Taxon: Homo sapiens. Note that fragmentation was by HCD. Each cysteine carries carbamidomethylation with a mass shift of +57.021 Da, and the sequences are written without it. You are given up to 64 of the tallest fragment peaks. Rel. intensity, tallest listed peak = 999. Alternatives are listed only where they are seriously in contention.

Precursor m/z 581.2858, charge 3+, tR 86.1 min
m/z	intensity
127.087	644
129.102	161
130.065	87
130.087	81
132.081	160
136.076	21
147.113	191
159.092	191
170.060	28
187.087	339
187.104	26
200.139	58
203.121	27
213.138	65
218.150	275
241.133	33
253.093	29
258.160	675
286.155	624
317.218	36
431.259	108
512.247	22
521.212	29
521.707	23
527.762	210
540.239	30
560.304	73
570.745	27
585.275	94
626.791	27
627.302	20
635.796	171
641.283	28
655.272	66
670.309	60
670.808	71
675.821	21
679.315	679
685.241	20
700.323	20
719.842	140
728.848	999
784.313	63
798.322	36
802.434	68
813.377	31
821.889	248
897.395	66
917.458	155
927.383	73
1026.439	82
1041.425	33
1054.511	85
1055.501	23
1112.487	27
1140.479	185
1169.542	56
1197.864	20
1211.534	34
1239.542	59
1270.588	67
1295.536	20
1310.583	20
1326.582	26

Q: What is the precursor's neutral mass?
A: The m/z less the proton mass (1.00728), all multiplied by 3, is 1740.836 Da.

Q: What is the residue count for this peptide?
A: A total of 15 residues.

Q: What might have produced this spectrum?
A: VWVSTDHDEIENVAK [confident]

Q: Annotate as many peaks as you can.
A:
y1-H2O	129.102
y1-NH3	130.087
y1	147.113
imm W	159.092
y2-H2O	200.139
y2	218.150
int. DH	253.093
a2	258.160
b2	286.155
y3	317.218
y4	431.259
y9++	527.762
y5	560.304
y10++	585.275
y11-H2O++	626.791
y11++	635.796
y12++	679.315
y13-H2O++	719.842
y13++	728.848
y7	802.434
y14-NH3++	813.377
y14++	821.889
y8	917.458
y9	1054.511
y10	1169.542
y11	1270.588